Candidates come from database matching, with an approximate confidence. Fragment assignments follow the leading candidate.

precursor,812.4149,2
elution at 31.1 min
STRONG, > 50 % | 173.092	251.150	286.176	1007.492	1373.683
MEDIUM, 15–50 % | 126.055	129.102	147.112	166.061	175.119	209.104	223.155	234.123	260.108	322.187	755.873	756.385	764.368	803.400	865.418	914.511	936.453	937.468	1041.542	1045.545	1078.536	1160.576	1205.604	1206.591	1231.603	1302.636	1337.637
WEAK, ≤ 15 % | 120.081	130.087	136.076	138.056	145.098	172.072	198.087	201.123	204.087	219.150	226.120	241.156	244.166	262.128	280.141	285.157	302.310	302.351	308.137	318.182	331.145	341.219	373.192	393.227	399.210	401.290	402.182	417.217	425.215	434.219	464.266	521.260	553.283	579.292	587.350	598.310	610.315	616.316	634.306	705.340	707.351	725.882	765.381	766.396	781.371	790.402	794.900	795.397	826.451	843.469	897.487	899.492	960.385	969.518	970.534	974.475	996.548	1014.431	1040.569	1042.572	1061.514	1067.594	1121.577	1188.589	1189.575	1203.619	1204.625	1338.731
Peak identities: 175.119 (y(1)+); 401.290 (y(3)+); 587.350 (y(5)+); 843.469 (y(7)+); 914.511 (y(8)+); 1045.545 (y(9)+); 1160.576 (y(10)+); 1231.603 (y(11)+); 616.316 (y(11)++); 1302.636 (y(12)+); 1373.683 (y(13)+); 755.873 (y(14)++); 251.150 (b(2)+); 322.187 (b(3)+); 393.227 (b(4)+); 464.266 (b(5)+); 579.292 (b(6)+); 781.371 (b(8)+); 826.451 (y(7)-NH3+); 897.487 (y(8)-NH3+); 223.155 (a(2)+); 803.400 (parent-H2O++); 280.141 (internal HAA); 331.145 (internal MAQ)
Match: IHAAADMAQQADLIR, 99%
Formula: C68H114N22O22S; Calculated monoisotopic mass: 1622.8199 Da; Mass error: -2.8 ppm; Intensity explained: 36%; Bond coverage: 11 of 14

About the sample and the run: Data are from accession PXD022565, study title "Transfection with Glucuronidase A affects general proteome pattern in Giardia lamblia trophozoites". The sample under study is from Giardia duodenalis assemblage B. Sample details: strain: WBC6; material: trophozoites; genotype: wild type (untransfected); medium: modified TYI-S-33. Protein cleavage by trypsin. Data were collected with HCD fragmentation on Q Exactive HF.